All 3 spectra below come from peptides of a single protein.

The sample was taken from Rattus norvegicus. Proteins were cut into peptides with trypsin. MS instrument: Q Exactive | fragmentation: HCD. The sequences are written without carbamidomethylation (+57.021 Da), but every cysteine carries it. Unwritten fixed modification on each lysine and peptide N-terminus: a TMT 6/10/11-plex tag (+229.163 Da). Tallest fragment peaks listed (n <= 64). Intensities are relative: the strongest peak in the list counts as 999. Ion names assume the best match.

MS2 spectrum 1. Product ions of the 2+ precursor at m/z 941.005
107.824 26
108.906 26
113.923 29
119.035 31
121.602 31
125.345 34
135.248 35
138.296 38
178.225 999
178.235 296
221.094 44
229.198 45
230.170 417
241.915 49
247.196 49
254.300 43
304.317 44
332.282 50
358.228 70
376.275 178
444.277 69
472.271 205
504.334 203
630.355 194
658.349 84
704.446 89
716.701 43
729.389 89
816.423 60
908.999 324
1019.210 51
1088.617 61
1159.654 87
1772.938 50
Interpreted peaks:
376.275	y1 +K
504.334	y2 +Q
704.446	y4 +TV
358.228	b1 +Q
472.271	b2 +N
658.349	b3 +W
729.389	b4 +A
816.423	b5 +S
1088.617	y8-CH4SO
1159.654	y9-CH4SO
444.277	a2
630.355	a3
908.999	precursor-CH4SO++
230.170	whole tag
Proposed peptides: {"QNWASM[+15.9949]VDTVQK": "99%"}

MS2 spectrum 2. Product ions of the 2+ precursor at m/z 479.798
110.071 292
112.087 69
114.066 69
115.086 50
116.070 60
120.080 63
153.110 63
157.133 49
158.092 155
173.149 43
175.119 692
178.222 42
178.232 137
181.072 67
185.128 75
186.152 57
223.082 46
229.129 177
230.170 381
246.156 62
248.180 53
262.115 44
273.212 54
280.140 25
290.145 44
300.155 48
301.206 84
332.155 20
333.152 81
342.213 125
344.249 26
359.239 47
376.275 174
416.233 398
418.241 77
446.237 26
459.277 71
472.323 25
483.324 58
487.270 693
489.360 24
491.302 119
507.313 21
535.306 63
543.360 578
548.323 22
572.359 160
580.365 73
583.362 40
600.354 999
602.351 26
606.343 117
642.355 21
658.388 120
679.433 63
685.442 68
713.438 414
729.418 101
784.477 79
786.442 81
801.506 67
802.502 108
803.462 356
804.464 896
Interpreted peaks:
175.119	y1 +R
246.156	y2 +A
359.239	y3 +L
472.323	y4 +I
543.360	y5 +A
658.388	y6 +D
301.206	b1 +A
416.233	b2 +D
487.270	b3 +A
600.354	b4 +I
713.438	b5 +L
784.477	b6 +A
158.092	y1-NH3
229.129	y2-NH3
342.213	y3-NH3
273.212	a1
459.277	a3
572.359	a4
685.442	a5
157.133	internal AI-CO
185.128	internal AI
300.155	internal DAI
112.087	Imm-R-NH3
230.170	whole tag
Proposed peptides: {"ADAILAR": "98%"}

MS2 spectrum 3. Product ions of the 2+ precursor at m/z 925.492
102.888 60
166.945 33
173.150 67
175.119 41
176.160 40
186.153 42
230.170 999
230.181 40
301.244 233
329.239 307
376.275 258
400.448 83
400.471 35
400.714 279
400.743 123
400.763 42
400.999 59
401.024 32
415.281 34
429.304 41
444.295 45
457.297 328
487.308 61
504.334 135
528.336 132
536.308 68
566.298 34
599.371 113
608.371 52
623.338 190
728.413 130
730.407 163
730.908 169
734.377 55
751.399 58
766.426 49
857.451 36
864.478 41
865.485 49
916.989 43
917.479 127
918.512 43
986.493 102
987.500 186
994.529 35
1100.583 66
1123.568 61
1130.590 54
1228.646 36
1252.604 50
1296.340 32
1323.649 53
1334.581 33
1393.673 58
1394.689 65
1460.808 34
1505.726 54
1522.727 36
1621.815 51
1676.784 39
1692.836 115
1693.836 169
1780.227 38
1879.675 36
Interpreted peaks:
376.275	y1 +K
536.308	y2 +C
623.338	y3 +S
751.399	y4 +Q
864.478	y5 +L
1393.673	y10
329.239	b1 +V
457.297	b2 +Q
528.336	b3 +A
599.371	b4 +A
728.413	b5 +E
857.451	b6 +E
986.493	b7 +E
734.377	y4-NH3
301.244	a1
429.304	a2
916.989	precursor-NH3++
230.170	whole tag
Proposed peptides: {"VQAAEEELQSCK": "99%"}

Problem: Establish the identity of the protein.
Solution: Golgin subfamily A member 4 (Golga4, Q5U4E6).